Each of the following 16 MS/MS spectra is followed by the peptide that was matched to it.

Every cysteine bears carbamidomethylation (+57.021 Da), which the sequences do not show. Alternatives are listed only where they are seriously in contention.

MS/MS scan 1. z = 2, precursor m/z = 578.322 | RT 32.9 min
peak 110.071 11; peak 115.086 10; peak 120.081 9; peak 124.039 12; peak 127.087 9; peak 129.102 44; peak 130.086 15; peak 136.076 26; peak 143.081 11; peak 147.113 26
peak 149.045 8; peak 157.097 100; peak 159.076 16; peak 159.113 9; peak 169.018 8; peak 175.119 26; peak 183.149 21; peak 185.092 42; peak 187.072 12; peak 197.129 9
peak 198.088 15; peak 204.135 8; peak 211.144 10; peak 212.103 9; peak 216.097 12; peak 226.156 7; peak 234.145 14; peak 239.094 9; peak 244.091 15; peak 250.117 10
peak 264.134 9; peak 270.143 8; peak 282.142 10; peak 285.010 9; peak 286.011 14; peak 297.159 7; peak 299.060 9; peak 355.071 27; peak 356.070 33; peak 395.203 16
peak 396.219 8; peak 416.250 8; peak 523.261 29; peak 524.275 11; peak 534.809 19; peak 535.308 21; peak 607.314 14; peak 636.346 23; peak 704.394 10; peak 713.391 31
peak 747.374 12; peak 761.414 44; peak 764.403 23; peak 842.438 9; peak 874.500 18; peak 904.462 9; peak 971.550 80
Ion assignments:
147.113  y1 +K
234.145  y2 +S
704.394  y7
761.414  y8 +G
874.500  y9 +L
971.550  y10 +P
534.809  y11++ +P
185.092  b2 +SP
282.142  b3 +P
129.102  y1-H2O
130.086  y1-NH3
264.134  b3-H2O
157.097  a2
535.308  y11++ isotope
Leading candidate: SPPLGGAQTISK
Assignment confidence: high, 99%
Modifications: none
Formula: C50H86N14O17
Bonds covered: 7 of 11
Protein: Friend leukemia integration 1 transcription factor (FLI1, Q01543)
Residues whose order the peaks leave open: G6-I10

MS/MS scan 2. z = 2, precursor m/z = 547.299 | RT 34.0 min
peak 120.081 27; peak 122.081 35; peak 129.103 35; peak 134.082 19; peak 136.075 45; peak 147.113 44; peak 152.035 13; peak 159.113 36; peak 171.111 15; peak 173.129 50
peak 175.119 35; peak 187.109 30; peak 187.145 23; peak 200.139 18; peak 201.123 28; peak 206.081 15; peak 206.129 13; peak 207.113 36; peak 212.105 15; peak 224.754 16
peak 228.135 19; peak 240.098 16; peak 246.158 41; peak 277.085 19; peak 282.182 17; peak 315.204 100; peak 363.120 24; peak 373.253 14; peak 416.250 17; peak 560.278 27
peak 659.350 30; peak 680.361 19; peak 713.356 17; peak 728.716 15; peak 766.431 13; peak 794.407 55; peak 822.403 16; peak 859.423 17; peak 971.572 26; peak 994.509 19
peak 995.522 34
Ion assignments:
147.113  y1 +K
315.204  y3 +PA
416.250  y4 +T
680.361  y6 +TY
794.407  y7 +N
994.509  y9 +SL
187.109  b2 +VS
129.103  y1-H2O
200.139  y2-H2O
201.123  y2-NH3
282.182  b3-H2O
859.423  b8-NH3
159.113  a2
136.075  immonium Y
Leading candidate: VSLNTYTPAK
Assignment confidence: high, 99%
Modifications: none
Formula: C49H80N12O16
Bonds covered: 7 of 9
Protein: Inositol hexakisphosphate and diphosphoinositol-pentakisphosphate kinase 2 (PPIP5K2, O43314)
Residues whose order the peaks leave open: T5-Y6, P8-A9

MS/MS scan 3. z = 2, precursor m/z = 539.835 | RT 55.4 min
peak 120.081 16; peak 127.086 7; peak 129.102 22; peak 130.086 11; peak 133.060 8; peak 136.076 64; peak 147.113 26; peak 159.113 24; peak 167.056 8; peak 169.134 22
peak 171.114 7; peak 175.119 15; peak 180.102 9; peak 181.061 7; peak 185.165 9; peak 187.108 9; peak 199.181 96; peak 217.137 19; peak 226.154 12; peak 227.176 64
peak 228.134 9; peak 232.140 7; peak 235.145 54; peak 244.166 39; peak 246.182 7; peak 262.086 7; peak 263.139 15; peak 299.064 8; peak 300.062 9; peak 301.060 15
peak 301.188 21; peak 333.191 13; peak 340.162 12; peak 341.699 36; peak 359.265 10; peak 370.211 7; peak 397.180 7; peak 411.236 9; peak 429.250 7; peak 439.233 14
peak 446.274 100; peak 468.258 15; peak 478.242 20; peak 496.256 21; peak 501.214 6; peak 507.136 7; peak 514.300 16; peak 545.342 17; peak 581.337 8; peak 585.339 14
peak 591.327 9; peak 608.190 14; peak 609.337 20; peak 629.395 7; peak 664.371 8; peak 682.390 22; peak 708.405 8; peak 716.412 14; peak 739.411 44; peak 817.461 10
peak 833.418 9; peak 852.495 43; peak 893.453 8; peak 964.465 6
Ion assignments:
147.113  y1 +K
244.166  y2 +P
514.300  y6
585.339  y7 +A
682.390  y8 +P
341.699  y8++
739.411  y9 +G
370.211  y9++
852.495  y10 +L
227.176  b2 +LL
129.102  y1-H2O
130.086  y1-NH3
226.154  y2-H2O
199.181  a2
340.162  int PAGGG
439.233  int PAGGGV
Leading candidate: LLLGPAGGGVPK
Assignment confidence: high, 99%
Modifications: none
Formula: C50H87N13O13
Bonds covered: 7 of 11
Protein: Flt3-interacting zinc finger protein 1 (FIZ1, Q96SL8)
Residues whose order the peaks leave open: G7-V10

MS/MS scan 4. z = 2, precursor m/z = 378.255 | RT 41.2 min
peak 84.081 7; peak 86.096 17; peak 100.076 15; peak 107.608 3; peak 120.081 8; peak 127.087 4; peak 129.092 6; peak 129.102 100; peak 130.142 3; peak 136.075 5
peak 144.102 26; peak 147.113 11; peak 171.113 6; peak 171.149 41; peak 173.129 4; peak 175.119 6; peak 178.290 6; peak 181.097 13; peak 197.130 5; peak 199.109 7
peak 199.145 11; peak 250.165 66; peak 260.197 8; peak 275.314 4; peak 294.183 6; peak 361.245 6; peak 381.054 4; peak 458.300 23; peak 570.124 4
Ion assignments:
147.113  y1 +K
260.197  y2 +L
361.245  y3 +T
458.300  y4 +P
199.145  b2 +VV
129.102  y1-H2O
171.149  a2
84.081  immonium K-NH3
86.096  immonium L/I
Leading candidate: VVVPTLK
Assignment confidence: high, 99%
Modifications: none
Formula: C36H66N8O9
Bonds covered: 5 of 6
Protein: Rho guanine nucleotide exchange factor 5 (ARHGEF5, Q12774)
Residues whose order the peaks leave open: none

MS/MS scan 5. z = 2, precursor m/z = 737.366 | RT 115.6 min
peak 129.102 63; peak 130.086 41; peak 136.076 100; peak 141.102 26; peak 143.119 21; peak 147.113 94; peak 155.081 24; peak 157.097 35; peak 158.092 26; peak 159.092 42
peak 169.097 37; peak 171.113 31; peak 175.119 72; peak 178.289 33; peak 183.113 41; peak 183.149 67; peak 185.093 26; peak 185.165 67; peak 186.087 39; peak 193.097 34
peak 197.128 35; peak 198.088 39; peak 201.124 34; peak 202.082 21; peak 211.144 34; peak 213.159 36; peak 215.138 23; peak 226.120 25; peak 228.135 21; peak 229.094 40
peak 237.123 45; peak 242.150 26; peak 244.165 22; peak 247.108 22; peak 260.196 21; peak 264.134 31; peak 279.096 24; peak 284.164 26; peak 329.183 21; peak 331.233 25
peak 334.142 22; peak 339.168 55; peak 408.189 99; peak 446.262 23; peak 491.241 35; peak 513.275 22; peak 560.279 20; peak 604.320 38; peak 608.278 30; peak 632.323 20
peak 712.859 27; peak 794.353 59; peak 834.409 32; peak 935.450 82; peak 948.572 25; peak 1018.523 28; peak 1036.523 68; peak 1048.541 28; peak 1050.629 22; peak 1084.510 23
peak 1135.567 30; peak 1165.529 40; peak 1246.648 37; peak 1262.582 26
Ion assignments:
147.113  y1 +K
260.196  y2 +L
331.233  y3 +A
446.262  y4 +D
834.409  y7 +CEV
935.450  y8 +T
1048.541  y9 +L
1135.567  y10 +S
632.323  y11++ +Q
339.168  b3 +[Gln->pyro-Glu]-QVQ
129.102  y1-H2O
130.086  y1-NH3
329.183  y6-NH3++
193.097  b2-H2O
408.189  b4-H2O
183.113  a2
Leading candidate: [Gln->pyro-Glu]-QVQSLTCEVDALK
Assignment confidence: high, 99%
Modifications: cyclisation to pyroglutamate on the N-terminus
Formula: C62H104N16O23S
Bonds covered: 9 of 12
Protein: Vimentin (VIM, P08670)
Residues whose order the peaks leave open: Q1-V2, C7-V9

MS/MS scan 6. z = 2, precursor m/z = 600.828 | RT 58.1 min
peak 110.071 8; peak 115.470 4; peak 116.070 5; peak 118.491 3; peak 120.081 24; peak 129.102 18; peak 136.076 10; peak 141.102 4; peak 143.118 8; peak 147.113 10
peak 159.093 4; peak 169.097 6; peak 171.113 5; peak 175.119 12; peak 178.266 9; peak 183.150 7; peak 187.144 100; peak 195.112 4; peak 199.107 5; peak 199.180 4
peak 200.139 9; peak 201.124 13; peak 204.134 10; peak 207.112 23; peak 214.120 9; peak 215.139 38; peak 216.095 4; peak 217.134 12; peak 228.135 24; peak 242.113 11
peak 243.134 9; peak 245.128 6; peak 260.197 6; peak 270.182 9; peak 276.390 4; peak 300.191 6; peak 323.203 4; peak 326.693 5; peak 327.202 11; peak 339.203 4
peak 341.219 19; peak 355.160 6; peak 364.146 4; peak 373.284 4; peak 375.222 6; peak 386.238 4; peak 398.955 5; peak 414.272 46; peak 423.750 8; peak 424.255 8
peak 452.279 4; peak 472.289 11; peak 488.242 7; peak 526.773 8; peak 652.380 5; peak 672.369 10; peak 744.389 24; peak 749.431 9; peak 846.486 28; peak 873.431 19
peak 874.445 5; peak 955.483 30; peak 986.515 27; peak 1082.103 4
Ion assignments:
147.113  y1 +K
204.134  y2 +G
414.272  y4 +PL
744.389  y7 +SQD
873.431  y8 +E
986.515  y9 +L
215.139  b2 +TI
129.102  y1-H2O
300.191  y3-NH3
187.144  a2
Leading candidate: TILESQDPLGK
Assignment confidence: high, 99%
Modifications: none
Formula: C52H89N13O19
Bonds covered: 6 of 10
Protein: tRNA pseudouridine synthase-like 1 (PUSL1, Q8N0Z8)
Residues whose order the peaks leave open: T1-I2, S5-D7, P8-L9

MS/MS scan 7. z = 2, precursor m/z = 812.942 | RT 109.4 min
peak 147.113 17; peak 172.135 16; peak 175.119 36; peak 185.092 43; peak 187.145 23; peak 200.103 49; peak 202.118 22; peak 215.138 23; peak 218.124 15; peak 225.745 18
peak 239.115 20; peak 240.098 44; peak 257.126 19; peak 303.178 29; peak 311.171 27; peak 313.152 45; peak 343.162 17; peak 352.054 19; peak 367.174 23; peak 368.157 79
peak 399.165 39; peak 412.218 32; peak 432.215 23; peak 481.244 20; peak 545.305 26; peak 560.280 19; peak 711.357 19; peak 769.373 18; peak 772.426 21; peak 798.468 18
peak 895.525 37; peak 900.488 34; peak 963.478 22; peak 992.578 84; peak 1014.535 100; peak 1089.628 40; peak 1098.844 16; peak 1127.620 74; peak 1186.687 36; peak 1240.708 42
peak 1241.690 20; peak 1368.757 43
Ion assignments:
175.119  y1 +R
303.178  y2 +Q
432.215  y3 +E
545.305  y4 +L
772.426  y6 +QV
900.488  y7 +Q
1014.535  y8 +N
1127.620  y9 +L
1240.708  y10 +L
1368.757  y11 +Q
257.126  b2 +QQ
239.115  b2-H2O
240.098  b2-NH3
367.174  b3-H2O
368.157  b3-NH3
481.244  b4-NH3
Leading candidate: QQQLLNQQVLEQR
Assignment confidence: high, 99%
Modifications: none
Formula: C68H117N23O23
Bonds covered: 10 of 12
Protein: Regulatory factor X-associated protein (RFXAP, O00287)
Residues whose order the peaks leave open: Q8-V9

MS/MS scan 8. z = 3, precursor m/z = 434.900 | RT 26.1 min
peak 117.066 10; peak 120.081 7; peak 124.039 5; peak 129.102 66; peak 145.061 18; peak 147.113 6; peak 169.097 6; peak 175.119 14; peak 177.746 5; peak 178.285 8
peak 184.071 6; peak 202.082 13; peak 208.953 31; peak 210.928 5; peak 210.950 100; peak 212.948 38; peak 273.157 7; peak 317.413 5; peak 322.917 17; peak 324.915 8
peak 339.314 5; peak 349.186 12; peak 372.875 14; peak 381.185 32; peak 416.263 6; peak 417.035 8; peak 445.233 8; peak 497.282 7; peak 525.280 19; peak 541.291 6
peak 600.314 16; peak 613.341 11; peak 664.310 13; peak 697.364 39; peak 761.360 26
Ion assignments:
175.119  y1 +R
349.186  y3 +SS
664.310  y6 +PAM[Oxidation]
761.360  y7 +P
381.185  y7++
445.233  y8++ +K
145.061  b2 +SG
202.082  b3 +G
600.314  y6-CH4SO
697.364  y7-CH4SO
184.071  b3-H2O
117.066  a2
Leading candidate: SGGVIKPPAM[Oxidation]SSR
Assignment confidence: high, 99%
Modifications: oxidation on M10
Formula: C54H95N17O18S
Bonds covered: 7 of 12
Protein: Dimethyladenosine transferase 2, mitochondrial (TFB2M, Q9H5Q4)
Residues whose order the peaks leave open: S1-G2, V4-I5, P8-M10

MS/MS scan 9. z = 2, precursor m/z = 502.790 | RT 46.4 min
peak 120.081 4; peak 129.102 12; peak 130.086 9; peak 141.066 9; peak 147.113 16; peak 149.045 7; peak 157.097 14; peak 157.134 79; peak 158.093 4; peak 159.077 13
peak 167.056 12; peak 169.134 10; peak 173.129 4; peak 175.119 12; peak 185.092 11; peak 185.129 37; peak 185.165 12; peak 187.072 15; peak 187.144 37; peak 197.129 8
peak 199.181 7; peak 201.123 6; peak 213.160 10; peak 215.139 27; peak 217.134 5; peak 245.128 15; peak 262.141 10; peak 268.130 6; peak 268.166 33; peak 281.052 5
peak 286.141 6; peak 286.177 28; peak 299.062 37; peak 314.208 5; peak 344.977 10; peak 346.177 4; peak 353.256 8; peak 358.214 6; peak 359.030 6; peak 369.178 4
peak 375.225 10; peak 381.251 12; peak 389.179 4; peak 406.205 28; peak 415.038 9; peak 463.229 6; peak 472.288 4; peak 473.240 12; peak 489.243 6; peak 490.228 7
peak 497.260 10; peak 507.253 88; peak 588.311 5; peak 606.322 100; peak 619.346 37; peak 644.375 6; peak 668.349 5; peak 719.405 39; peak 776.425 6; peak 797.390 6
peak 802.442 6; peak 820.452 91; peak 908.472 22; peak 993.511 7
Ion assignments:
175.119  y1 +R
406.205  y4 +GSS
507.253  y5 +T
606.322  y6 +V
719.405  y7 +L
820.452  y8 +T
185.129  b2 +AI
286.177  b3 +T
158.093  y1-NH3
245.128  y2-NH3
389.179  y4-NH3
489.243  y5-H2O
490.228  y5-NH3
588.311  y6-H2O
802.442  y8-H2O
268.166  b3-H2O
381.251  b4-H2O
157.134  a2
141.066  int TG-H2O
159.077  int TG
173.129  int VT-CO
185.165  int LV-CO
187.144  int IT-CO
197.129  int IT-H2O
201.123  int VT
213.160  int LV
215.139  int IT
314.208  int TLV
Leading candidate: AITLVTGSSR
Assignment confidence: high, 99%
Modifications: none
Formula: C42H77N13O15
Bonds covered: 6 of 9
Protein: Ras guanyl-releasing protein 3 (RASGRP3, Q8IV61)
Residues whose order the peaks leave open: A1-I2, G7-S9

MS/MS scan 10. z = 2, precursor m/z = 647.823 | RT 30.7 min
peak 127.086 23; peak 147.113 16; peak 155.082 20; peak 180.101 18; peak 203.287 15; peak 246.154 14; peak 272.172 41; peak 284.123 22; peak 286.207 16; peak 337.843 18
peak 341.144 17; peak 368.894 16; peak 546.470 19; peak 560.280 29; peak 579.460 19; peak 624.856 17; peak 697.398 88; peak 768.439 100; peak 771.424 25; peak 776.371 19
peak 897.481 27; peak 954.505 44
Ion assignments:
272.172  y2 +PR
697.398  y7
768.439  y8 +A
897.481  y9 +E
954.505  y10 +G
341.144  b4
127.086  int GP-CO
155.082  int GP
284.123  int EGP
Leading candidate: GEGPGEAGGPLTPR
Assignment confidence: fairly high, 90%
Modifications: none
Formula: C54H87N17O20
Bonds covered: 5 of 13
Protein: ETS domain-containing transcription factor ERF (ERF, P50548)
Residues whose order the peaks leave open: G1-P4, G8-T12, P13-R14

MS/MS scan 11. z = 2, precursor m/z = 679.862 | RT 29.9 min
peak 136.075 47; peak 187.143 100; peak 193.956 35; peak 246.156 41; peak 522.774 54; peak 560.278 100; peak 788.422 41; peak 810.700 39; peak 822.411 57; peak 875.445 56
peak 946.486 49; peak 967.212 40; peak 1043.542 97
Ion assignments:
788.422  y8
875.445  y9 +S
946.486  y10 +A
1043.542  y11 +P
187.143  a2
Leading candidate: TLTPASSPVSSPSK
Assignment confidence: fairly high, 90%
Modifications: none
Formula: C58H99N15O22
Bonds covered: 4 of 13
Protein: Fizzy-related protein homolog (FZR1, Q9UM11)
Residues whose order the peaks leave open: T1-T3, S7-K14

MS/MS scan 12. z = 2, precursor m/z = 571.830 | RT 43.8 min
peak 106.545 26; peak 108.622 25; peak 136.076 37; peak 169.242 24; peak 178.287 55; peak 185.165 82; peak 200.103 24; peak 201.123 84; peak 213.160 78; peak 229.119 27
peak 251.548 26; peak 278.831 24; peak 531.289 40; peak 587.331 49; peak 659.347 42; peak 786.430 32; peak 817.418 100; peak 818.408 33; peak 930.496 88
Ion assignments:
531.289  y5
659.347  y6 +Q
817.418  y8 +SA
930.496  y9 +L
213.160  b2 +VL
185.165  a2
200.103  int AQ
201.123  int LS
Leading candidate: VLLSAQTSPAR
Assignment confidence: fairly high, 90%
Modifications: none
Formula: C49H87N15O16
Bonds covered: 4 of 10
Protein: Fas-activated serine/threonine kinase (FASTK, Q14296)
Residues whose order the peaks leave open: V1-L2, S4-A5, T7-R11

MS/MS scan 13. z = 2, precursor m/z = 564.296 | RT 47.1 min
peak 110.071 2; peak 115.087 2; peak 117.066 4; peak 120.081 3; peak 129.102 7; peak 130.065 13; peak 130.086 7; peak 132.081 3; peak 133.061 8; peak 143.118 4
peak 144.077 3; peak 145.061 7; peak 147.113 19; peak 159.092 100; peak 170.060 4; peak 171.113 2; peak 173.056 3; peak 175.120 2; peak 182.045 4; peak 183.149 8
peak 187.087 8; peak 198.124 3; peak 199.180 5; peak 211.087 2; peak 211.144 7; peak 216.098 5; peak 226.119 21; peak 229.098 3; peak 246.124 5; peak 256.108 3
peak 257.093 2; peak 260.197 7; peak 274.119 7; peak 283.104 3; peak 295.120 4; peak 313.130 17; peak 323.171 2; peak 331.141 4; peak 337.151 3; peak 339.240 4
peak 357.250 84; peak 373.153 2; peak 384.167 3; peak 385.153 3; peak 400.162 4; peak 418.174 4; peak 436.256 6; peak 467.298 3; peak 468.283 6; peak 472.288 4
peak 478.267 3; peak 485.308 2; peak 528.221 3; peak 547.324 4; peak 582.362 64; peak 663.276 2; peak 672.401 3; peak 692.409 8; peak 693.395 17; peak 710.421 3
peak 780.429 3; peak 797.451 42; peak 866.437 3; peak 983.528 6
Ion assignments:
147.113  y1 +K
260.197  y2 +L
357.250  y3 +P
485.308  y4 +Q
582.362  y5 +P
710.421  y6 +Q
797.451  y7 +S
983.528  y8 +W
145.061  b2 +GS
331.141  b3 +W
418.174  b4 +S
129.102  y1-H2O
130.086  y1-NH3
339.240  y3-H2O
467.298  y4-H2O
468.283  y4-NH3
693.395  y6-NH3
780.429  y7-NH3
313.130  b3-H2O
400.162  b4-H2O
528.221  b5-H2O
117.066  a2
183.149  int PL-CO
198.124  int QP-CO
211.144  int PL
216.098  int SQ
226.119  int QP
246.124  int SW-CO
256.108  int SW-H2O
274.119  int SW
323.171  int PQP
436.256  int PQPL
159.092  immonium W
Leading candidate: GSWSQPQPLK
Assignment confidence: high, 99%
Modifications: none
Formula: C51H78N14O15
Bonds covered: 8 of 9
Protein: RAS protein activator like-3 (RASAL3, Q86YV0)
Residues whose order the peaks leave open: G1-S2

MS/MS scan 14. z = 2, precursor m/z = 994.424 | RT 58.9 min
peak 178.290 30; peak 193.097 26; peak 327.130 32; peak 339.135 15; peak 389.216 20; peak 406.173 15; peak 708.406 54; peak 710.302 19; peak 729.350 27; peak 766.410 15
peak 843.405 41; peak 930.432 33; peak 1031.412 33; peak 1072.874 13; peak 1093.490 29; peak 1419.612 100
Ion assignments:
389.216  y5
729.350  y8 +PQD
843.405  y10 +GG
930.432  y11 +S
1093.490  y12 +Y
1419.612  y16
710.302  y16++
406.173  b4
193.097  a2
327.130  int PGGD
Leading candidate: GYQGYPGGDYSGGPQDGGAGK
Assignment confidence: fairly high, 90%
Modifications: none
Formula: C85H118N24O32
Bonds covered: 7 of 20
Protein: AT-rich interactive domain-containing protein 1A (ARID1A, O14497)
Residues whose order the peaks leave open: G1-G4, P6-D9, P14-D16, G17-K21

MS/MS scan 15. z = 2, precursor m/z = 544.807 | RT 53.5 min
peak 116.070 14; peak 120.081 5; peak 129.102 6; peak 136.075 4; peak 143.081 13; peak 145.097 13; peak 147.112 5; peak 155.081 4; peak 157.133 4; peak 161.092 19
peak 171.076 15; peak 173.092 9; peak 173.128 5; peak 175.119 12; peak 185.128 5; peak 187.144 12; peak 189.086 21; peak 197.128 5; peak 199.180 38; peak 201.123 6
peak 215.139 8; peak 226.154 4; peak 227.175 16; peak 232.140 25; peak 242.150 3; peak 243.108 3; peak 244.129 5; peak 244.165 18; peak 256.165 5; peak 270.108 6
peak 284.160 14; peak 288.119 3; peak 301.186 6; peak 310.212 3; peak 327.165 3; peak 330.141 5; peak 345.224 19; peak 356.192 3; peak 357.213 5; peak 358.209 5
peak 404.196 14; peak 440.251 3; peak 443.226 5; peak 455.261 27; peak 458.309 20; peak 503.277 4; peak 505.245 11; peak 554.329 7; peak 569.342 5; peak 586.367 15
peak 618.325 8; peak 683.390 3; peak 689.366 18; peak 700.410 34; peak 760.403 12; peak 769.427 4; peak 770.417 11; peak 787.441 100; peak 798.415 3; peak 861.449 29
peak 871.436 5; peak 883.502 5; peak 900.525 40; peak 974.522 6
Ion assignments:
175.119  y1 +R
232.140  y2 +G
345.224  y3 +L
458.309  y4 +L
586.367  y5 +Q
700.410  y6 +N
787.441  y7 +S
900.525  y8 +L
189.086  b2 +ST
569.342  y5-NH3
683.390  y6-NH3
769.427  y7-H2O
770.417  y7-NH3
883.502  y8-NH3
171.076  b2-H2O
284.160  b3-H2O
161.092  a2
173.128  int LS-CO
187.144  int TL-CO
197.128  int TL-H2O
199.180  int LL-CO
201.123  int LS
215.139  int TL
227.175  int LL
242.150  int QL
243.108  int NQ
330.141  int SNQ
356.192  int NQL
443.226  int LSNQ
Leading candidate: STLSNQLLGR
Assignment confidence: high, 99%
Modifications: none
Formula: C45H81N15O16
Bonds covered: 8 of 9
Protein: GTPase Era, mitochondrial (ERAL1, O75616)
Residues whose order the peaks leave open: S1-T2

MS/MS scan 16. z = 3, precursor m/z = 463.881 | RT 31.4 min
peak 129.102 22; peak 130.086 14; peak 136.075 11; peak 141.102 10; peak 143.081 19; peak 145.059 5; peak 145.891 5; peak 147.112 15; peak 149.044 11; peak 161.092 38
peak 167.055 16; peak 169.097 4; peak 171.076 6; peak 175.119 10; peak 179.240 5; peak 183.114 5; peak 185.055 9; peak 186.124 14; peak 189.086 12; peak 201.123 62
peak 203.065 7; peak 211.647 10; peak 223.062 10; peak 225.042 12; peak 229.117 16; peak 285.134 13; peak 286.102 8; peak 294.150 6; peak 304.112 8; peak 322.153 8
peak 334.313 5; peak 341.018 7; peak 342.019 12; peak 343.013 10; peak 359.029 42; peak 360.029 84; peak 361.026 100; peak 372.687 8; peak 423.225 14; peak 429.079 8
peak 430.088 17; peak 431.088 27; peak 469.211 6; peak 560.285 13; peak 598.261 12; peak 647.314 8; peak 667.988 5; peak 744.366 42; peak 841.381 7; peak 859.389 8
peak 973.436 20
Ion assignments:
147.112  y1 +K
423.225  y3 +FE
560.285  y4 +H
647.314  y5 +S
744.366  y6 +P
372.687  y6++
973.436  y8 +DN
189.086  b2 +TS
304.112  b3 +D
129.102  y1-H2O
130.086  y1-NH3
841.381  y7-NH3
171.076  b2-H2O
286.102  b3-H2O
161.092  a2
322.153  int PSH
598.261  int PSHFE
Leading candidate: TSDIDNPSHFEK
Assignment confidence: high, 99%
Modifications: none
Formula: C59H88N16O23
Bonds covered: 8 of 11
Protein: Putative RNA polymerase II subunit B1 CTD phosphatase RPAP2 (RPAP2, Q8IXW5)
Residues whose order the peaks leave open: T1-S2, D5-N6, F10-E11

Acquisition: The sample comes from Homo sapiens. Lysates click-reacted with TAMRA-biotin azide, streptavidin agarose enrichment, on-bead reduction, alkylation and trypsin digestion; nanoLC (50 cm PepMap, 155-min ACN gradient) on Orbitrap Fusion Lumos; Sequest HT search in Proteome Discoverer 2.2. Conditions of this sample: strain: OSU-CLL; material: cells; treatment: alkyne-tagged analog 19; time: 2 h; extract: click-chemistry biotin azide streptavidin pull-down, tryptic digest. Digest: trypsin. Instrument used: Orbitrap Fusion Lumos. Fragmentation used: HCD.